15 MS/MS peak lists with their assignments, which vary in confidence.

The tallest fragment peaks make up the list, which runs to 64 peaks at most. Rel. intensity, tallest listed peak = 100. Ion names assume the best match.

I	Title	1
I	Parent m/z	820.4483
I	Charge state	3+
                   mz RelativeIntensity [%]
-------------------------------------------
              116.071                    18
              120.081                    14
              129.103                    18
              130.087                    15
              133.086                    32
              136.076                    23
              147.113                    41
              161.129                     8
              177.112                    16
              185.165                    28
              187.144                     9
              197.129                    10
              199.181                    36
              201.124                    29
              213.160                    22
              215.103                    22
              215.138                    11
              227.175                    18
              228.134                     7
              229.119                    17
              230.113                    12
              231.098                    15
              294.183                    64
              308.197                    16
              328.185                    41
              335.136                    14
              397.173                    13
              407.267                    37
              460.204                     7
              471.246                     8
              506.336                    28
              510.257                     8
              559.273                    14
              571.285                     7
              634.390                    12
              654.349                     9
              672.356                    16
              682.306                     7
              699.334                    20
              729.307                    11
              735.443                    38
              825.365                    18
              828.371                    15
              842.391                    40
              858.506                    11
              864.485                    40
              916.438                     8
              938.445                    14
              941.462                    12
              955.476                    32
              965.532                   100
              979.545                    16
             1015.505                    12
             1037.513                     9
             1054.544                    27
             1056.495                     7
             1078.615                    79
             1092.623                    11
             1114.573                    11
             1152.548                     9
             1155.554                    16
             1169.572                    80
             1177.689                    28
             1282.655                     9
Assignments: y1 +K = 147.113 | y2 +F = 294.183 | y3 +L = 407.267 | y4 +V = 506.336 | y5 +Q = 634.390 | y6 +T = 735.443 | y7 +E = 864.485 | y8 +T = 965.532 | y9 +I = 1078.615 | y10 +V = 1177.689 | b2 +IL = 227.175 | b6 = 699.334 | b7 +E[+14.0157] = 842.391 | b8 +L = 955.476 | b9 +V = 1054.544 | b10 +D = 1169.572 | b11 +I = 1282.655 | y1-H2O = 129.103 | y1-NH3 = 130.087 | b6-NH3 = 682.306 | b7-NH3 = 825.365 | b8-NH3 = 938.445 | b9-NH3 = 1037.513 | b10-NH3 = 1152.548 | a2 = 199.181 | internal LV-CO = 185.165 | internal IT-CO = 187.144 | internal IT-H2O = 197.129 | internal LD-CO = 201.124 | internal LV = 213.160 | internal VD = 215.103 | internal IT = 215.138 | internal QV = 228.134 | internal LD = 229.119 | internal TQ = 230.113 | internal TE = 231.098 | internal LVD = 328.185 | internal TETQ = 460.204 | internal E[+14.0157]LVD = 471.246 | imm F = 120.081
Candidate peptides: {"ILDDNQE[+14.0157]LVDIVITETQVLFK": "85%"}
Modifications: methylation on E7 | Bond coverage: 16 of 20 | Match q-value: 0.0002 | Order not shown by the fragments: D3-Q6

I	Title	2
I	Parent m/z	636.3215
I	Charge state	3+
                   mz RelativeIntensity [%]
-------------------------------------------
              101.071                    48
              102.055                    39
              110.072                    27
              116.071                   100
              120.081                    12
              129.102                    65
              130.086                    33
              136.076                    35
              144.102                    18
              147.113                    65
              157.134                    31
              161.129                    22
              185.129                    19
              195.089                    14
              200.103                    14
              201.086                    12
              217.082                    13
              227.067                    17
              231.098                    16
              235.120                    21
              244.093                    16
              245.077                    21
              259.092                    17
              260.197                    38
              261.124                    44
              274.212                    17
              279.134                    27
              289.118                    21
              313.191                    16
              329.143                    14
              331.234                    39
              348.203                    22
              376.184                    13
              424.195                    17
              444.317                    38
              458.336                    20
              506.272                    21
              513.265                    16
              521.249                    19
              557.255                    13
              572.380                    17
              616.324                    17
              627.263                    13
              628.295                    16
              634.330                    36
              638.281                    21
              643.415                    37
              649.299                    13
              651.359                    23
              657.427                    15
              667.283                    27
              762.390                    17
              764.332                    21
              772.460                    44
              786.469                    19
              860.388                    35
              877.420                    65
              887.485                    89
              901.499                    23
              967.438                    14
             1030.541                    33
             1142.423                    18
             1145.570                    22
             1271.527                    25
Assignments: -
Candidate peptides: none found

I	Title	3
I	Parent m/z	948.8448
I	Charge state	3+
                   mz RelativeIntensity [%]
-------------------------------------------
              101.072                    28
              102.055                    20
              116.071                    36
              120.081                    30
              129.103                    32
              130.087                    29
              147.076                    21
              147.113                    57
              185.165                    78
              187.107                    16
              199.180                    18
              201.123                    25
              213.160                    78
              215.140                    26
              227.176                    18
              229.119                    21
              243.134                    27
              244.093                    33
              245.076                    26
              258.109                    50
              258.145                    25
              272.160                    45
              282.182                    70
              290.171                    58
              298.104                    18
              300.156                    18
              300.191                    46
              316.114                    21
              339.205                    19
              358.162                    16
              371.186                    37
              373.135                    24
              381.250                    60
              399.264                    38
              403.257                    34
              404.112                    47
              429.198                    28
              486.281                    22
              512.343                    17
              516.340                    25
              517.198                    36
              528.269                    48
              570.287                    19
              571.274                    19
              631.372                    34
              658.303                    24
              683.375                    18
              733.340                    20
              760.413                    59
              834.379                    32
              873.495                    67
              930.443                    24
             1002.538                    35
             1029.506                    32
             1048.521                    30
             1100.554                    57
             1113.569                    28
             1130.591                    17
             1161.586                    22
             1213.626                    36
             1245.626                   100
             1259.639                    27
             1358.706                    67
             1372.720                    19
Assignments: y1 +K = 147.113 | y2 +E[+14.0157] = 290.171 | y3 +I = 403.257 | y4 +L = 516.340 | y5 +D = 631.372 | y6 +E = 760.413 | y7 +I = 873.495 | y8 +E = 1002.538 | y9 +Q = 1130.591 | y10 +D = 1245.626 | y11 +L = 1358.706 | b2 +IV = 213.160 | b3 +S = 300.191 | b4 +V = 399.264 | b5 +L = 512.343 | y1-H2O = 129.103 | y1-NH3 = 130.087 | y2-H2O = 272.160 | y9-NH3 = 1113.569 | b3-H2O = 282.182 | b4-H2O = 381.250 | a2 = 185.165 | internal VS = 187.107 | internal LL-CO = 199.180 | internal SL = 201.123 | internal EL-CO = 215.140 | internal LL = 227.176 | internal LD = 229.119 | internal EL = 243.134 | internal DQ = 244.093 | internal ED = 245.076 | internal QE = 258.109 | internal SLG = 258.145 | internal IED = 358.162 | internal DQE = 373.135 | imm Q = 101.072 | imm E = 102.055 | imm F = 120.081
Candidate peptides: {"IVSVLGFSLGE[+14.0157]QELLDQEIEDLIE[+14.0157]K": "40%", "IVSVLGFSLGEQE[+14.0157]LLDQEIEDLIE[+14.0157]K": "40%"}

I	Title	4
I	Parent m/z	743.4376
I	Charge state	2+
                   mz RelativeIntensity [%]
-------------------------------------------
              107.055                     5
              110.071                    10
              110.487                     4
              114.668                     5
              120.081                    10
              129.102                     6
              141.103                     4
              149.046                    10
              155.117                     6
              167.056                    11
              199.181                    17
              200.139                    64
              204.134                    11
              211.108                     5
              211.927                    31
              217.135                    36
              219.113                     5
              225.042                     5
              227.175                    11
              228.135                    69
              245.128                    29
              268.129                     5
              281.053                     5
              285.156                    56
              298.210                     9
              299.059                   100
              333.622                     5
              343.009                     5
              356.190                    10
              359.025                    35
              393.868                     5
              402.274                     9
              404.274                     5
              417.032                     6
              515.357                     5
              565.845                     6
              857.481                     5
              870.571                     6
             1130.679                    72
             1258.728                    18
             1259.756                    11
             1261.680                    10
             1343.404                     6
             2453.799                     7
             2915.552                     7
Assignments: -
Candidate peptides: not identified

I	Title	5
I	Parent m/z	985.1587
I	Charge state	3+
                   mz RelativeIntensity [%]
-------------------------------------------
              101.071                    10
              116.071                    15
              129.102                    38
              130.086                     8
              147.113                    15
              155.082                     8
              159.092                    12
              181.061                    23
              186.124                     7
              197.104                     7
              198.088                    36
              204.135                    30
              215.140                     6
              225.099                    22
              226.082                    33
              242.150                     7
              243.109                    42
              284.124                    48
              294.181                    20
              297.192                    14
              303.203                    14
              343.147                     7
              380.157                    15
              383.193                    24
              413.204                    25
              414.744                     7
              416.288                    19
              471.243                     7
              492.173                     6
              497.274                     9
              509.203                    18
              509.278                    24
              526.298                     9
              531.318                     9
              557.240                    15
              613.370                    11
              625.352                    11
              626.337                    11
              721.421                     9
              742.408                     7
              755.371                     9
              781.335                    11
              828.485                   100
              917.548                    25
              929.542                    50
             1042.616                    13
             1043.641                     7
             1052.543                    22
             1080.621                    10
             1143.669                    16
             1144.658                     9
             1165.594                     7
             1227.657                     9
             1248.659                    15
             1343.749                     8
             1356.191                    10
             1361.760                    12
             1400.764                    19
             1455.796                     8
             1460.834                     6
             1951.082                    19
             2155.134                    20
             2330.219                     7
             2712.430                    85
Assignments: y1 +K = 147.113 | y2 +G = 204.135 | y3 +V = 303.203 | y4 +L = 416.288 | y5 +D = 531.318 | y8 +PSL = 828.485 | y8^2 = 414.744 | y9 +T = 929.542 | y10 +L = 1042.616 | y11 +T = 1143.669 | y13 +GE[+14.0157] = 1343.749 | y14 +G = 1400.764 | y20 = 2155.134 | y25^2 = 1356.191 | b2 +QN = 243.109 | y1-H2O = 129.102 | y1-NH3 = 130.086 | y2-H2O = 186.124 | b2-H2O = 225.099 | b2-NH3 = 226.082 | b4-NH3 = 380.157 | b5-NH3 = 509.203 | b7-H2O = 781.335 | a1 = 101.071 | internal PG = 155.082 | internal TL = 215.140 | internal PGE = 284.124 | internal PAK = 297.192 | internal C[+71.0371]PA = 343.147 | internal PGEV = 383.193 | internal PSLD = 413.204 | internal C[+71.0371]PAK = 471.243 | internal PGEVC[+71.0371] = 557.240 | internal PAKWE[+14.0157]E = 755.371 | imm W = 159.092
Candidate peptides: {"QNPGEVC[+71.0371]PAKWE[+14.0157]EGGE[+14.0157]TLTPSLDLVGK": "20%", "QNPGEVC[+71.0371]PAKWEE[+14.0157]GGE[+14.0157]TLTPSLDLVGK": "20%"}

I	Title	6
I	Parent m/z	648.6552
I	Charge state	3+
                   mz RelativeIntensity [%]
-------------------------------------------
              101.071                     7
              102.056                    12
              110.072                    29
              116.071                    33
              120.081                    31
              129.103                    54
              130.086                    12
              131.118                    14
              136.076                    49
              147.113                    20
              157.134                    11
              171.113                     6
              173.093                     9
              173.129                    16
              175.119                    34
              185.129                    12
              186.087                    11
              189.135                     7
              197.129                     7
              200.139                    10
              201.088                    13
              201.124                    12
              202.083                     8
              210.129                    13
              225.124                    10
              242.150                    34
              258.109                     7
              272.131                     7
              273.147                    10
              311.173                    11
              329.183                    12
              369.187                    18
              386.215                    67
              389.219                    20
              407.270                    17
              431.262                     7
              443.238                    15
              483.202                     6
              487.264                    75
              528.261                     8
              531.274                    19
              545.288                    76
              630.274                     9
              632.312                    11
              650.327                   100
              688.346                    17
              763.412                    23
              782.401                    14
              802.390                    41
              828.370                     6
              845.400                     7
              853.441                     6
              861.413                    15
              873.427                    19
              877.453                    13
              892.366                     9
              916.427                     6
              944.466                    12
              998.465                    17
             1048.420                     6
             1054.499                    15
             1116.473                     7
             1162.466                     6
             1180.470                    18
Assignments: y1 +R[+14.0157] = 189.135 | y4 +PMQ = 545.288 | y4^2 = 273.147 | y5 +E[+14.0157] = 688.346 | y6 +N = 802.390 | y7 +A = 873.427 | y8 +A = 944.466 | b2 +LQ = 242.150 | b3 +S = 329.183 | y4-NH3 = 528.261 | b2-NH3 = 225.124 | b3-H2O = 311.173 | b7-H2O = 782.401 | b8-H2O = 853.441 | b10-NH3 = 1054.499 | imm Q = 101.071 | imm E = 102.056
Candidate peptides: {"LQSLQETAEAANE[+14.0157]PMQR[+14.0157]": "90%"}
Modifications: methylation on E13 and methylation on R17 | Bond coverage: 8 of 16 | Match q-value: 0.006 | Order not shown by the fragments: L1-Q2, L4-E9, P14-Q16

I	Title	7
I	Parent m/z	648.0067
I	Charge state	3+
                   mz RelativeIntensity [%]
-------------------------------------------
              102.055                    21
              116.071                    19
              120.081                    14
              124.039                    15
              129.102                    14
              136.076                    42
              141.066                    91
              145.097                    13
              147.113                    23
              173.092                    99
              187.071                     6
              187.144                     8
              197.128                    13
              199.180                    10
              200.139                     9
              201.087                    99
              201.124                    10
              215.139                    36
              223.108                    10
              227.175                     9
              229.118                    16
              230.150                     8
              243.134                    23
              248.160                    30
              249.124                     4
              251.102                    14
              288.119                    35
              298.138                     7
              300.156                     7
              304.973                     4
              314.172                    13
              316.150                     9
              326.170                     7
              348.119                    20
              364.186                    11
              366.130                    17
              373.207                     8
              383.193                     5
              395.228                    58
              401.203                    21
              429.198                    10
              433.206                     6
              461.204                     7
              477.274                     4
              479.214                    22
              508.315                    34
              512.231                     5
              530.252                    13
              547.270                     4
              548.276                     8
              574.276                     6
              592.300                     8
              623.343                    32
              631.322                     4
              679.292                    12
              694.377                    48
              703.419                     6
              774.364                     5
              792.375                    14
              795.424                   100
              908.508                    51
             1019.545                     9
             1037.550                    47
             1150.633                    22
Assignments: y1 +K = 147.113 | y2 +T = 248.160 | y3 +F = 395.228 | y4 +I = 508.315 | y5 +D = 623.343 | y6 +A = 694.377 | y7 +T = 795.424 | y8 +I = 908.508 | y9 +E = 1037.550 | y10 +I = 1150.633 | b2 +GE[+14.0157] = 201.087 | b3 +L = 314.172 | b4 +D = 429.198 | b6 +SY = 679.292 | b7 +L = 792.375 | y1-H2O = 129.102 | y2-H2O = 230.150 | y2-NH3^2 = 116.071 | y9-H2O = 1019.545 | b7-H2O = 774.364 | a2 = 173.092 | a4 = 401.203 | internal AD = 187.071 | internal IT-CO = 187.144 | internal IT-H2O = 197.128 | internal LI-CO = 199.180 | internal LD-CO = 201.124 | internal IT = 215.139 | internal SY-CO = 223.108 | internal LI = 227.175 | internal LD = 229.118 | internal IE = 243.134 | internal FT = 249.124 | internal SY = 251.102 | internal TAD = 288.119 | internal LDS-H2O = 298.138 | internal ADI = 300.156 | internal LDS = 316.150 | internal DSY-H2O = 348.119 | internal SYL = 364.186 | internal DSY = 366.130 | internal SYLI = 477.274 | internal LDSY = 479.214 | imm E = 102.055 | imm F = 120.081 | imm Y = 136.076
Candidate peptides: {"GE[+14.0157]LDSYLIEITADIFTK": "80%", "GELD[+14.0157]SYLIEITADIFTK": "5%"}

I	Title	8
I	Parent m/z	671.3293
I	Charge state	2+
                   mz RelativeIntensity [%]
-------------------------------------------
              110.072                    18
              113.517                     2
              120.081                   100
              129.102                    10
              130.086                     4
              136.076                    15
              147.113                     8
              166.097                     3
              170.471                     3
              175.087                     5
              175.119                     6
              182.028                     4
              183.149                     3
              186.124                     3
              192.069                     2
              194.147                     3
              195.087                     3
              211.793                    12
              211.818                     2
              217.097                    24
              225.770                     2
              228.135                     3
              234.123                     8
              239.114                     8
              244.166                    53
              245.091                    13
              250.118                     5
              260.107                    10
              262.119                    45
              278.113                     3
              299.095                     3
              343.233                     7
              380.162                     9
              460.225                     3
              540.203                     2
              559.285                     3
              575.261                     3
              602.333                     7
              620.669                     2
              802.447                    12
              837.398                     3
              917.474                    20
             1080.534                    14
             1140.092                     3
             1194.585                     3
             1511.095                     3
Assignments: -
Candidate peptides: unassigned

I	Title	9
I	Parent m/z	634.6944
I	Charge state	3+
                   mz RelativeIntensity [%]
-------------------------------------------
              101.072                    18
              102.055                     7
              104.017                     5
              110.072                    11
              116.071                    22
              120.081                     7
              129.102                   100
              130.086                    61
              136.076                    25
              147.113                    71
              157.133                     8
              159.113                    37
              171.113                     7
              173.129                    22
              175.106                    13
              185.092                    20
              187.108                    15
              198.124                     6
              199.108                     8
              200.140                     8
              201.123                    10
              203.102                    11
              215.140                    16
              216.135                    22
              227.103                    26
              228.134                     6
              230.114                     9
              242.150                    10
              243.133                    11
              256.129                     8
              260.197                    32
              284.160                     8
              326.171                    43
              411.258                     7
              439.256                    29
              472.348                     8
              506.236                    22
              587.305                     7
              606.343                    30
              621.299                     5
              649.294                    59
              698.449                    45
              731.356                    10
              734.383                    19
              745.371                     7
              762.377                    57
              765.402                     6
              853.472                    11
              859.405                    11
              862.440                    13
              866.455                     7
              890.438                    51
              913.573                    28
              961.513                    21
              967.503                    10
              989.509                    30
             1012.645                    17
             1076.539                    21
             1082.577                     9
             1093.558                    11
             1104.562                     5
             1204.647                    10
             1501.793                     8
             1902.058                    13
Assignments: y1 +K = 147.113 | y2 +I = 260.197 | y4 +VI = 472.348 | y6 +PE = 698.449 | y8 +SK = 913.573 | y9 +V = 1012.645 | b4 = 506.236 | b5 +E[+14.0157] = 649.294 | b6 +L = 762.377 | b7 +Q = 890.438 | b8 +V = 989.509 | b9 +S = 1076.539 | b13^2 = 765.402 | y1-H2O = 129.102 | y1-NH3 = 130.086 | a5 = 621.299 | a6 = 734.383 | a7 = 862.440 | a8 = 961.513 | internal VS-CO = 159.113 | internal VS = 187.108 | internal SK-H2O = 198.124 | internal PE-CO = 199.108 | internal QV-CO = 200.140 | internal SK = 216.135 | internal PE = 227.103 | internal QV = 228.134 | internal LQ = 242.150 | internal PEV = 326.171 | internal PEVI = 439.256 | imm Q = 101.072 | imm E = 102.055 | imm Y = 136.076
Candidate peptides: {"REGYE[+14.0157]LQVSKPEVIIK": "85%"}
Modifications: methylation on E5 | Bond coverage: 11 of 15 | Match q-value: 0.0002 | Order not shown by the fragments: R1-Y4, P11-E12

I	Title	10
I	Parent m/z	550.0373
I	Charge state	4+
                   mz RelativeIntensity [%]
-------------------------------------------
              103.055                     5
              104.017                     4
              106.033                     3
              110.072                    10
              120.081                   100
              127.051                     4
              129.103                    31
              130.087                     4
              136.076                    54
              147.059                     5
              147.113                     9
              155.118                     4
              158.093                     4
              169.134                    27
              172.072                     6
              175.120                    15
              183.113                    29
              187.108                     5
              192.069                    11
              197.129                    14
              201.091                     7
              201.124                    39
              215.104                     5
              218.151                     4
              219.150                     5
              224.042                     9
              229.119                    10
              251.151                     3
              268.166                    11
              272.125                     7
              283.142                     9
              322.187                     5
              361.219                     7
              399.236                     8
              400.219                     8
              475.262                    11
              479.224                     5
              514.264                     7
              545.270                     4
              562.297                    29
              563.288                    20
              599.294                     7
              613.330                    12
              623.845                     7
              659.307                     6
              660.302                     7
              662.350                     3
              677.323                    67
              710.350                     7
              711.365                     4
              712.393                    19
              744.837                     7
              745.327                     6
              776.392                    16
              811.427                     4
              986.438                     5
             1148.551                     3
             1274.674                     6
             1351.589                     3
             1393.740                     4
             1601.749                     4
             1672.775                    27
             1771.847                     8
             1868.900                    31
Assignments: y1 +R = 175.120 | y3 +SV = 361.219 | y4 +N = 475.262 | y5 +S = 562.297 | y6 +D = 677.323 | y7 +V = 776.392 | b2 +GN = 172.072 | b4 +KV = 399.236 | b5 +D = 514.264 | b6 +V = 613.330 | b7 +V = 712.393 | b12 = 1274.674 | y1-NH3 = 158.093 | y5-NH3 = 545.270 | y6-H2O = 659.307 | y6-NH3 = 660.302 | b3-NH3 = 283.142 | internal SV = 187.108 | internal VD = 215.104 | internal GE[+14.0157]A = 272.125 | internal KGE[+14.0157]A = 400.219 | imm F = 120.081 | imm Y = 136.076
Candidate peptides: {"GNKVDVVKGE[+14.0157]AYFVDSNSVR": "85%"}
Modifications: methylation on E10 | Bond coverage: 12 of 19 | Order not shown by the fragments: G1-N2, K3-V4, K8-Y12, S18-V19

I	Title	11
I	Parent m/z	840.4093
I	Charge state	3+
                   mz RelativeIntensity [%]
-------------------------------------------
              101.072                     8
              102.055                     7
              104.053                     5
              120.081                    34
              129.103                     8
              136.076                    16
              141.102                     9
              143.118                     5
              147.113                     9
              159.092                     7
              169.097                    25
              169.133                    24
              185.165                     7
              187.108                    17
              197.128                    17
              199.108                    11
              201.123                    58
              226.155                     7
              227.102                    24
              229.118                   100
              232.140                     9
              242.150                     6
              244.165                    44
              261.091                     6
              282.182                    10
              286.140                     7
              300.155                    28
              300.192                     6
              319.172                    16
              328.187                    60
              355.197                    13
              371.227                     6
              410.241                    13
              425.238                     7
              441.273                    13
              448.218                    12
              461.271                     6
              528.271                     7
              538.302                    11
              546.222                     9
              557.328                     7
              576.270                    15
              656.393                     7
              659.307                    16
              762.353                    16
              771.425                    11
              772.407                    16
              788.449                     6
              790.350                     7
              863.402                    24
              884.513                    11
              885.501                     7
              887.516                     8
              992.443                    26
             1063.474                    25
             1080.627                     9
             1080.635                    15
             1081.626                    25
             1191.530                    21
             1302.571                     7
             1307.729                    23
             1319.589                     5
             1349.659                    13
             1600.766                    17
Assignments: y2 +GR = 232.140 | y3 +S = 319.172 | y4 +E = 448.218 | y5 +Q = 576.270 | y6 +W = 762.353 | y7 +T = 863.402 | y8 +E = 992.443 | y9 +A = 1063.474 | y10 +Q = 1191.530 | y11 +Q = 1319.589 | y14 +PAL = 1600.766 | b2 +ID = 229.118 | b3 +A = 300.155 | b5 +VE = 528.271 | b6 +M = 659.307 | y11-NH3 = 1302.571 | a2 = 201.123 | internal PA-CO = 141.102 | internal PA = 169.097 | internal LQ = 242.150 | internal EM = 261.091 | internal PAL = 282.182 | internal DAV = 286.140 | internal PALQ = 410.241 | internal PALQQ = 538.302 | imm Q = 101.072 | imm E = 102.055 | imm M = 104.053 | imm W = 159.092
Candidate peptides: {"IDAVEMLM[+15.9949]PALQQAETWQESGR": "85%"}
Modifications: oxidation on M8 | Bond coverage: 15 of 21 | Order not shown by the fragments: I1-D2, V4-E5, L7-M8, P9-L11, G21-R22

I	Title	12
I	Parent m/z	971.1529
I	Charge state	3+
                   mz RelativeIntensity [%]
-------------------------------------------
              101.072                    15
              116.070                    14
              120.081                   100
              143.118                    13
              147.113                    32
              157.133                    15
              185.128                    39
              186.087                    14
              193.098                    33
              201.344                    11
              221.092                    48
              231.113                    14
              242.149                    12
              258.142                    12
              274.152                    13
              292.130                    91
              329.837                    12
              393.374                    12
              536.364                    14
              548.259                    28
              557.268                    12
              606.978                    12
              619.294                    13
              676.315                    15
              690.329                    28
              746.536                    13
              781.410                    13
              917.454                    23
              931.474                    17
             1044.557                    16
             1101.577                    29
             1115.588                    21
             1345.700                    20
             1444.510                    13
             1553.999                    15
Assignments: y1 +K = 147.113 | y4 +E[+14.0157]EE = 548.259 | y5 +A = 619.294 | y6 +A = 690.329 | y8 +LQ = 931.474 | y9 +I = 1044.557 | y10 +A = 1115.588 | b2 +GY = 221.092 | b3 +A = 292.130 | y2-H2O = 258.142 | a2 = 193.098 | internal AI-CO = 157.133 | internal AI = 185.128 | internal GQ = 186.087 | internal LQ = 242.149 | imm Q = 101.072 | imm F = 120.081
Candidate peptides: {"GYAVGQFNLNNLEFTQAILQAAE[+14.0157]EEK": "15%", "GYAVGQFNLNNLEFTQAILQAAEE[+14.0157]EK": "15%", "GYAVGQFNLNNLEFTQAILQAAEEE[+14.0157]K": "5%"}

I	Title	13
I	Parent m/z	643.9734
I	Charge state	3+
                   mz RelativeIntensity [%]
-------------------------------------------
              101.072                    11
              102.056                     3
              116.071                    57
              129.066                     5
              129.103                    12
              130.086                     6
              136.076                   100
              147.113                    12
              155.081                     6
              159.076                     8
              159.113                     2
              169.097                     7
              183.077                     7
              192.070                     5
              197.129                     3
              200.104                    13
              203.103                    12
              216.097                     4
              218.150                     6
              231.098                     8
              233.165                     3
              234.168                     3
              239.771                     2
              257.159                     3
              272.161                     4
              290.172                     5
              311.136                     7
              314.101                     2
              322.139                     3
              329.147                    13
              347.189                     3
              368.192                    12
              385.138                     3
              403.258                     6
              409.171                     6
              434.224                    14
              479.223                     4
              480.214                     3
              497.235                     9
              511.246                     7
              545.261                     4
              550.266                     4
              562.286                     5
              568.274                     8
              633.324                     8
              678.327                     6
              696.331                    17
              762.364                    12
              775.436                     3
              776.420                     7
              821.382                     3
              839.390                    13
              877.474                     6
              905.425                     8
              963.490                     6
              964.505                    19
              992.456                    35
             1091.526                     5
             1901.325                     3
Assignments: y1 +K = 147.113 | y2 +A = 218.150 | y3 +E = 347.189 | y4 +S = 434.224 | y5 +Q = 562.286 | y6 +A = 633.324 | y7 +E = 762.364 | y8 +E[+14.0157] = 905.425 | y9 +S = 992.456 | y10 +V = 1091.526 | b2 +QA = 200.104 | b3 +E = 329.147 | b5 +PA = 497.235 | b6 +A = 568.274 | b7 +Q = 696.331 | b8 +E[+14.0157] = 839.390 | y1-H2O = 129.103 | y1-NH3 = 130.086 | y5-NH3 = 545.261 | b2-NH3 = 183.077 | b3-H2O = 311.136 | b4-NH3 = 409.171 | b5-H2O = 479.223 | b5-NH3 = 480.214 | b6-H2O = 550.266 | b7-H2O = 678.327 | b8-H2O = 821.382 | a1 = 101.072 | internal PA = 169.097 | internal SE[+14.0157]-CO = 203.103 | internal QS = 216.097 | internal SE[+14.0157] = 231.098 | internal PAAQ = 368.192 | imm E = 102.056
Candidate peptides: {"QAEPAAQE[+14.0157]VSE[+14.0157]EAQSEAK": "85%"}
Modifications: methylation on E8 and methylation on E11 | Bond coverage: 15 of 17 | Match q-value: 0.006 | Order not shown by the fragments: Q1-A2, P4-A5

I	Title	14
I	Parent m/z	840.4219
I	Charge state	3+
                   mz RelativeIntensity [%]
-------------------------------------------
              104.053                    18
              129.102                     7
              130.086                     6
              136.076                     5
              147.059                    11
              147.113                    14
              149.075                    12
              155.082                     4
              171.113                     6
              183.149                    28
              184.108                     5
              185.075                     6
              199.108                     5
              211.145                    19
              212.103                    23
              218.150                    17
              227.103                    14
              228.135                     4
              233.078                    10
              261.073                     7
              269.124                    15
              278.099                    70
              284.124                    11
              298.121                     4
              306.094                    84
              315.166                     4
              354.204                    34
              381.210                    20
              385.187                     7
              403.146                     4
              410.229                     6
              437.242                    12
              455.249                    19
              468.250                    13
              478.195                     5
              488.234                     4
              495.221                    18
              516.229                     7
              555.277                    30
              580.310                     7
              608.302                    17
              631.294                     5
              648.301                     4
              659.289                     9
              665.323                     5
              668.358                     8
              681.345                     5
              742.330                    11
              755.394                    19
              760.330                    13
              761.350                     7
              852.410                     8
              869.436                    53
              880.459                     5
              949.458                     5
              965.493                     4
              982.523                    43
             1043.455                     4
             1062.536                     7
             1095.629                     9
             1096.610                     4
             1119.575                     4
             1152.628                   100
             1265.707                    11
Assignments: y1 +K = 147.113 | y2 +A = 218.150 | y3 +Y = 381.210 | y4 +S = 468.250 | y5 +S = 555.277 | y6 +L = 668.358 | y7 +S = 755.394 | y8 +N = 869.436 | y9 +I = 982.523 | y11 +GL = 1152.628 | y12 +I = 1265.707 | y17^2 = 880.459 | b2 +MC[+71.0371] = 306.094 | b3 +P = 403.146 | b4 +I = 516.229 | b5 +E[+14.0157] = 659.289 | b6 +T = 760.330 | b9 +PEG = 1043.455 | y1-H2O = 129.102 | y1-NH3 = 130.086 | y8-NH3 = 852.410 | y9-NH3 = 965.493 | b6-H2O = 742.330 | a2 = 278.099 | a4 = 488.234 | a5 = 631.294 | internal GP = 155.082 | internal IG = 171.113 | internal PI-CO = 183.149 | internal PN-CO = 184.108 | internal TP = 199.108 | internal PI = 211.145 | internal PN = 212.103 | internal PE = 227.103 | internal NI = 228.135 | internal GPN = 269.124 | internal PEG = 284.124 | internal INS = 315.166 | internal PIE[+14.0157] = 354.204 | internal PIE[+14.0157]T = 455.249 | internal PEGPN = 495.221 | internal PEGPNI = 608.302 | internal PIE[+14.0157]TPE = 681.345 | imm M = 104.053 | imm Y = 136.076
Candidate peptides: {"MC[+71.0371]PIE[+14.0157]TPEGPNIGLINSLSSYAK": "40%"}

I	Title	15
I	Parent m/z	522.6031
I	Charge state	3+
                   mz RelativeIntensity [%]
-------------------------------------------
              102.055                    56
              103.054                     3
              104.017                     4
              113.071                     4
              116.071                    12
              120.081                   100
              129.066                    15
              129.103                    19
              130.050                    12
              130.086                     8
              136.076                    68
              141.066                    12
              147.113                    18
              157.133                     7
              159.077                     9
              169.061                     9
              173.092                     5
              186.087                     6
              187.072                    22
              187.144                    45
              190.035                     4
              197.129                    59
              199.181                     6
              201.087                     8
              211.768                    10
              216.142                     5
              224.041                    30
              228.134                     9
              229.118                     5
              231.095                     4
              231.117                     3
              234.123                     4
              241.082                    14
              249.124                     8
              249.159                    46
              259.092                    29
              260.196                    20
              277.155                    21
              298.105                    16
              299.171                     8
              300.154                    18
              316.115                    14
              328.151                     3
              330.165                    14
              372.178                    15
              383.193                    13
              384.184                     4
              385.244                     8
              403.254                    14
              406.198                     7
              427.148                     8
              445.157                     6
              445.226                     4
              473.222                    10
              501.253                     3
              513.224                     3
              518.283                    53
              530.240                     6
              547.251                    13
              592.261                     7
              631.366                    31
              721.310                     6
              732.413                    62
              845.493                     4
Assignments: y1 +K = 147.113 | y2 +L = 260.196 | y3 +E[+14.0157] = 403.254 | y4 +D = 518.283 | y5 +I = 631.366 | y6 +T = 732.413 | y7 +I = 845.493 | b2 +YL = 277.155 | b3 +E = 406.198 | b5 +GE = 592.261 | b6 +E = 721.310 | y1-H2O = 129.103 | y1-NH3 = 130.086 | y3-H2O = 385.244 | y4-NH3 = 501.253 | a2 = 249.159 | internal EGE-H2O = 298.105 | internal LEG = 300.154 | internal EGE = 316.115 | internal TID = 330.165 | internal EEI = 372.178 | internal EGEE = 445.157 | internal EEIT = 473.222 | imm E = 102.055 | imm Y = 136.076
Candidate peptides: {"YLEGEEITIDE[+14.0157]LK": "90%"}
Modifications: methylation on E11 | Bond coverage: 10 of 12 | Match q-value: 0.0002 | Order not shown by the fragments: Y1-L2, G4-E5

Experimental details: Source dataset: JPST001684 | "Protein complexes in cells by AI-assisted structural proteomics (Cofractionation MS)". The specimen is from Bacillus subtilis subsp. subtilis str. 168. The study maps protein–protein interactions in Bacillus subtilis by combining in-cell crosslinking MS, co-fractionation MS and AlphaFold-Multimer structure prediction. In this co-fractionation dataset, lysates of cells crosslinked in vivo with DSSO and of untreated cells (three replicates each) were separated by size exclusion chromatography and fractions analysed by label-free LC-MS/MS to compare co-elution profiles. The digesting enzyme was trypsin. Spectra were acquired on Q Exactive.